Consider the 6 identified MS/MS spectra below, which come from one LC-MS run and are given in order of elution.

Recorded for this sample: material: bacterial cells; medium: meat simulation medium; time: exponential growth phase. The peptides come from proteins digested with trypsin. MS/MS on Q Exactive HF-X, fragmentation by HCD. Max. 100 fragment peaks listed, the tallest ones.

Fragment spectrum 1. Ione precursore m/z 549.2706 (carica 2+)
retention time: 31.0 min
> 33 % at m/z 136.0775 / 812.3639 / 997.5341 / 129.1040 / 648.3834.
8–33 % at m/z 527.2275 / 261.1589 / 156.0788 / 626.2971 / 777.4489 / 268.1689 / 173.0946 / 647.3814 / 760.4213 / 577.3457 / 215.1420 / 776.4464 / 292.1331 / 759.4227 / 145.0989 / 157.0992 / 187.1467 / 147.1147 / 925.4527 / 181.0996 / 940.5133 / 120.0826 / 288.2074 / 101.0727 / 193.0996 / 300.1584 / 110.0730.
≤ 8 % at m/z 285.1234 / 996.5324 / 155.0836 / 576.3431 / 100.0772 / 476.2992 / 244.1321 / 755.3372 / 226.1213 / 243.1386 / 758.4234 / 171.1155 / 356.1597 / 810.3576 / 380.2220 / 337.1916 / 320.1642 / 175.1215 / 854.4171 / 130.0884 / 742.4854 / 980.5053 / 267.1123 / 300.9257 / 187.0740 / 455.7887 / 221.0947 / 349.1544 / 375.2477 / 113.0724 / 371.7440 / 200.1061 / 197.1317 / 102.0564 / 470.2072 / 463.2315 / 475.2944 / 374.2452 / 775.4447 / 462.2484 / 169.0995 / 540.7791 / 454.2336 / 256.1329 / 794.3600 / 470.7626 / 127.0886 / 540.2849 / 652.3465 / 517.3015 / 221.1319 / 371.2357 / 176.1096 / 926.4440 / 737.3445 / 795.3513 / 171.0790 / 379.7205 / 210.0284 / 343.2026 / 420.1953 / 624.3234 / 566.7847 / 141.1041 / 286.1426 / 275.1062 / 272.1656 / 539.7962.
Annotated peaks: y1 +H = 156.08 | y2 +E = 285.12 | y3 +A = 356.16 | y4 +N = 470.21 | y5 +G = 527.23 | y6 +V = 626.30 | y7 +E = 755.34 | y8 +G = 812.36 | y9 +I = 925.45 | y9^2 = 463.23 | b2 +AT = 173.09 | b4 +IG = 343.20 | y2-18 = 267.11 | y8-18 = 794.36 | b2-18 = 155.08 | b3-18 = 268.17 | b5-18 = 454.23 | a2 = 145.10 | TIG internal = 272.17 | GEV internal = 286.14 | IGE internal = 300.16 | imm. E = 102.06 | imm. H = 110.07
Best hit: ATIGEVGNAEH
Estimated probability: 99%
Theoretical neutral mass: 1096.5149 Da
Share of listed intensity explained: 27%
Cleavages seen: 9 of 10
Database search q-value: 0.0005
Residues the ladder does not order: A1-T2

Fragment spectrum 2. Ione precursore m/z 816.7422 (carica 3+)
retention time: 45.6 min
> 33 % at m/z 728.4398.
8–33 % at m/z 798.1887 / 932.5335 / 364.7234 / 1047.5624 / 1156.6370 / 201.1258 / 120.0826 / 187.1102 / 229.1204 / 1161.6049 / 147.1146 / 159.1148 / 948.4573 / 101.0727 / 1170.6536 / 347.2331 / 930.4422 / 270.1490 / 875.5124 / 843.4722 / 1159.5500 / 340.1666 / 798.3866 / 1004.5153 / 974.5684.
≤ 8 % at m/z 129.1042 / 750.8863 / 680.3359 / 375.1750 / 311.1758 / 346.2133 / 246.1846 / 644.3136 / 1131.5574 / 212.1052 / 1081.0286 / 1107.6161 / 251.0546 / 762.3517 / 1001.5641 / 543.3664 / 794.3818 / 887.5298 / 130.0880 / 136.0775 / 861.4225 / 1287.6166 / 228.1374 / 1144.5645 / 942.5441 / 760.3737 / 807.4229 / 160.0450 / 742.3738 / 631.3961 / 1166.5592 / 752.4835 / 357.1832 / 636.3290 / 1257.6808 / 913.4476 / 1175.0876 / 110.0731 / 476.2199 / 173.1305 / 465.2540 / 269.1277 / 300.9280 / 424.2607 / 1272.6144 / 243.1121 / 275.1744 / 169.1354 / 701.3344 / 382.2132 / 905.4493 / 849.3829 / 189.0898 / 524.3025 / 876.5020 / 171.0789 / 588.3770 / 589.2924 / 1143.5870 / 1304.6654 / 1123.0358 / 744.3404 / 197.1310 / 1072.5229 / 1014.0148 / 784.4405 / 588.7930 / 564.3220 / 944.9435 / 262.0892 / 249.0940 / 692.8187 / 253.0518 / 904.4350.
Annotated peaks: y1 +K = 147.11 | y2 +V = 246.18 | y3 +T = 347.23 | y7 = 728.44 | y7^2 = 364.72 | y8 +F = 875.51 | y9 +G = 932.53 | y10 +N(+0.98) = 1047.56 | y11 +N = 1161.60 | y14^2 +PNQ = 750.89 | y20^2 = 1081.03 | y21^2 +T = 1131.56 | b2 +VS = 187.11 | b7 = 760.37 | b8 +T = 861.42 | b9 +S = 948.46 | b11 +PN = 1159.55 | b12 +Q = 1287.62 | b12^2 = 644.31 | b13^2 +N = 701.33 | y1-18 = 129.10 | y1-17 = 130.09 | y11-18 = 1143.59 | y12-18^2 = 636.33 | y14-17^2 = 742.37 | y20-17^2 = 1072.52 | y21-17^2 = 1123.04 | y22-17^2 = 1166.56 | b3-18 = 270.15 | b4-18 = 357.18 | b9-18 = 930.44 | b13-17^2 = 692.82 | a2 = 159.11 | ST-18 internal = 171.08 | TV-28 internal = 173.13 | ST internal = 189.09 | TV internal = 201.13 | PN internal = 212.11 | NL internal = 228.14 | NQ internal = 243.11 | PGN internal = 269.13 | THT internal = 340.17 | PGNL internal = 382.21 | imm. Q = 101.07 | imm. H = 110.07 | imm. F = 120.08
Best hit: VSTSFTHTSPNQNN(+0.98)GFPGNLTVK
Estimated probability: 99%
Theoretical neutral mass: 2447.1717 Da
Share of listed intensity explained: 60%
Cleavages seen: 14 of 22
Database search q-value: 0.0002
Residues the ladder does not order: V1-S2, S4-H7, P10-N11, P17-L20

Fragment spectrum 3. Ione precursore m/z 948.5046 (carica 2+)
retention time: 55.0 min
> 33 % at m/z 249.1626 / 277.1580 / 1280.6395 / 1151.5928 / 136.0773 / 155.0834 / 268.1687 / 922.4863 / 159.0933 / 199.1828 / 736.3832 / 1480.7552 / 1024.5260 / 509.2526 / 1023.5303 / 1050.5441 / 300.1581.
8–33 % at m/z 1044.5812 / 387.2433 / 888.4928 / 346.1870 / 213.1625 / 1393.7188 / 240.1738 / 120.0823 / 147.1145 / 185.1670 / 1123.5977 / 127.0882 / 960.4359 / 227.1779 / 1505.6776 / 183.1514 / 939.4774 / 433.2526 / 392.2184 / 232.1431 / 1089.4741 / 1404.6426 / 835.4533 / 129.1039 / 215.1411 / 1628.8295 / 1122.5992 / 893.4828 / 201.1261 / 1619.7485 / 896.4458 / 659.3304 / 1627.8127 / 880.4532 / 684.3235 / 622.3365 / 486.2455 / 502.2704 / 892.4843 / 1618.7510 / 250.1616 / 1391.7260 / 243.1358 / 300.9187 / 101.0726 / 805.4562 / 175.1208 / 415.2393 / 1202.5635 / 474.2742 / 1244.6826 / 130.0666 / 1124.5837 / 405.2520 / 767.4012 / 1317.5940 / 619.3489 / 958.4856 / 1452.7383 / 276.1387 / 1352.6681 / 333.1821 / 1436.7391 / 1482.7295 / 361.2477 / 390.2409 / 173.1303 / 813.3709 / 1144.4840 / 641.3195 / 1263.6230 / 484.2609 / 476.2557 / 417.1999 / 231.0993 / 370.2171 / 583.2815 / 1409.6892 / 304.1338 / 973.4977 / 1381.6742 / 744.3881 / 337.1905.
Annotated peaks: y1 +R = 175.12 | y2 +G = 232.14 | y3 +N = 346.19 | y4 +Y = 509.25 | y5 +L = 622.34 | y6 +N = 736.38 | y7 +V = 835.45 | y8 +S = 922.49 | y9 +Q = 1050.54 | y10 +T = 1151.59 | y11 +E = 1280.64 | y12 +I = 1393.72 | y13 +S = 1480.76 | y14 +F = 1627.81 | b2 +GP = 155.08 | b3 +I = 268.17 | b4 +F = 415.24 | b5 +S = 502.27 | b9 = 973.50 | y11-17 = 1263.62 | b3-18 = 250.16 | b5-18 = 484.26 | a2 = 127.09 | a3 = 240.17 | a4 = 387.24 | a5 = 474.27 | p-17^2 = 939.48 | imm. Q = 101.07 | imm. F = 120.08 | imm. Y = 136.08 | y14 M+1 = 1628.83
Best hit: GPIFSIETQSVNLYNGR with an M+1 precursor
Estimated probability: 99%
Theoretical neutral mass: 1893.9585 Da
Share of listed intensity explained: 40%
Cleavages seen: 15 of 16
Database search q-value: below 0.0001
Residues the ladder does not order: G1-P2

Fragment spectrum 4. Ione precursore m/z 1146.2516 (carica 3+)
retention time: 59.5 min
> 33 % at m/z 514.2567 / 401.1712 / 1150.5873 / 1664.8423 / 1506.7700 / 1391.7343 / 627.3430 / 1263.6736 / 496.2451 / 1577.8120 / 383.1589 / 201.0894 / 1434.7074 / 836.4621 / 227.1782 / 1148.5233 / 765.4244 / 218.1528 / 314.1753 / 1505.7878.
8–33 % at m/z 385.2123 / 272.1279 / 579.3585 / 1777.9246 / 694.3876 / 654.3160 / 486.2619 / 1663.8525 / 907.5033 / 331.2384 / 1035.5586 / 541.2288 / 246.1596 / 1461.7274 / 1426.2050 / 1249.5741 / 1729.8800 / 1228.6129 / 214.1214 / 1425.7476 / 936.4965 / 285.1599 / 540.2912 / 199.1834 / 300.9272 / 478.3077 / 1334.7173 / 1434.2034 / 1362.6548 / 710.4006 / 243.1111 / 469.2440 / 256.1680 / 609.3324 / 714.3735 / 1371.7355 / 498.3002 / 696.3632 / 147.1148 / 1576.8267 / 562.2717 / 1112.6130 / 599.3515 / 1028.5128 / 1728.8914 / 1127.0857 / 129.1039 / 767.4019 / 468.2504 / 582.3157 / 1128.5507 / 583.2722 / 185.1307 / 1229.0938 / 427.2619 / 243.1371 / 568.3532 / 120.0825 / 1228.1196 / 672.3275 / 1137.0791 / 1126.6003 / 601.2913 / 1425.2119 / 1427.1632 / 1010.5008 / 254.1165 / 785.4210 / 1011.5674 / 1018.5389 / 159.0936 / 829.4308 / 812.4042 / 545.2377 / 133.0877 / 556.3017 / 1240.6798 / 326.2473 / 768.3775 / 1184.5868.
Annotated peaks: y1 +K = 147.11 | y6 = 540.29 | y8 +AV = 710.40 | y11 +TSI = 1011.57 | y12 +T = 1112.61 | y13 +Q = 1240.68 | y14 +M = 1371.74 | b2 +AL = 185.13 | b3 +A = 256.17 | y1-18 = 129.10 | b11-18 = 1150.59
Best hit: ALALGVTM(+15.99)MTYPEAVQEQIMQTTSIAVAGAHGK with an M+3 precursor
Estimated probability: 85%
Theoretical neutral mass: 3432.7091 Da
Share of listed intensity explained: 10%
Cleavages seen: 9 of 32
Residues the ladder does not order: A1-L2, L4-I19, T23-I25, A26-V27, A28-G32

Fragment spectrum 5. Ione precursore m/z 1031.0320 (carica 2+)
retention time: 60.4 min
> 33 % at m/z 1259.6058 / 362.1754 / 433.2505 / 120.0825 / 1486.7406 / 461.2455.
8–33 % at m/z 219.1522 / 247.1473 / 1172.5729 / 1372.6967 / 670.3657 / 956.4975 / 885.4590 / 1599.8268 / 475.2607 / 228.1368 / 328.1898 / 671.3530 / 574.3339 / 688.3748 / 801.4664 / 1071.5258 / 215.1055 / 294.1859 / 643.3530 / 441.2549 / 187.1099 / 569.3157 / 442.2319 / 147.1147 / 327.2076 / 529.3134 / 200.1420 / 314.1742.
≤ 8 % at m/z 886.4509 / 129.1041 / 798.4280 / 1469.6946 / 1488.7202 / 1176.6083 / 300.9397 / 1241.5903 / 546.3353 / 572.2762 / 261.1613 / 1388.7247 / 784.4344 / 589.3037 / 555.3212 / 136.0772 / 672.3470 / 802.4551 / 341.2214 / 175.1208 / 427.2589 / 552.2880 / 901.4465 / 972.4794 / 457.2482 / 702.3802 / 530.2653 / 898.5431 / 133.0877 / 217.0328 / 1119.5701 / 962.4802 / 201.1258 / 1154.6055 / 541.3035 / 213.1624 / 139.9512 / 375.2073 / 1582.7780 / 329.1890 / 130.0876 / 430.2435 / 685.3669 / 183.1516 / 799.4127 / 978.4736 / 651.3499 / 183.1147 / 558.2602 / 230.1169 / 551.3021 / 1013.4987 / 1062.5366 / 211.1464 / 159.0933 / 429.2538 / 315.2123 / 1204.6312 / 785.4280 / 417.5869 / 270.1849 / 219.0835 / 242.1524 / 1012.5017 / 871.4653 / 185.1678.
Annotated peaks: y1 +K = 147.11 | y2 +F = 294.19 | y3 +F = 441.25 | y4 +Q = 569.32 | y5 +T = 670.37 | y6 +Q = 798.43 | y7 +S = 885.46 | y8 +A = 956.50 | y9 +D = 1071.53 | y10 +T = 1172.57 | y11 +S = 1259.61 | y12 +I = 1372.70 | y13 +N = 1486.74 | y14 +L = 1599.83 | b2 +FV = 247.15 | b3 +D = 362.18 | b4 +V = 461.25 | b5 +L = 574.33 | b6 +N = 688.37 | b7 +I = 801.47 | y1-18 = 129.10 | y1-17 = 130.09 | y4-18 = 551.30 | y4-17 = 552.29 | y11-18 = 1241.59 | b6-17 = 671.35 | b7-17 = 784.43 | b8-17 = 871.47 | a2 = 219.15 | a4 = 433.25 | a5 = 546.34 | IS-18 internal = 183.11 | VL-28 internal = 185.17 | VD-28 internal = 187.11 | LN-28 internal = 200.14 | IS internal = 201.13 | VL internal = 213.16 | VD internal = 215.11 | LN internal = 228.14 | QT internal = 230.12 | VDV internal = 314.17 | VLN internal = 327.21 | DVL internal = 328.19 | LNI internal = 341.22 | VDVL internal = 427.26 | imm. F = 120.08
Best hit: FVDVLNISTDASQTQFFK with an M+1 precursor
Estimated probability: 99%
Theoretical neutral mass: 2059.0262 Da
Share of listed intensity explained: 75%
Cleavages seen: 16 of 17
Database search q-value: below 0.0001
Residues the ladder does not order: F1-V2

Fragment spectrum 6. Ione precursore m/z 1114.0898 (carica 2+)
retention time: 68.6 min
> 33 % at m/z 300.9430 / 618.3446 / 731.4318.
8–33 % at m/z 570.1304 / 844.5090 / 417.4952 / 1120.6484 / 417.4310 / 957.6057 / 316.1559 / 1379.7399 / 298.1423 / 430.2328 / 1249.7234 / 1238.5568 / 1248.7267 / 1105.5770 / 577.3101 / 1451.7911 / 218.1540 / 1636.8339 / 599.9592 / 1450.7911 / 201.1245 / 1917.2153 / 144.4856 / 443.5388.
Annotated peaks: y5 = 618.34 | y6 +L = 731.43 | y7 +I = 844.51 | y8 +I = 957.61 | y9 +Y = 1120.65 | y10 +Q = 1248.73 | y11 +M = 1379.74 | y12 +A = 1450.79 | y10 M+1 = 1249.72 | y12 M+1 = 1451.79
Best hit: AN(+0.98)GLSFGQAMQYIILPQAFR with an M+1 precursor
Estimated probability: 85%
Theoretical neutral mass: 2225.1303 Da
Share of listed intensity explained: 43%
Cleavages seen: 8 of 19
Residues the ladder does not order: A1-Q8, P16-R20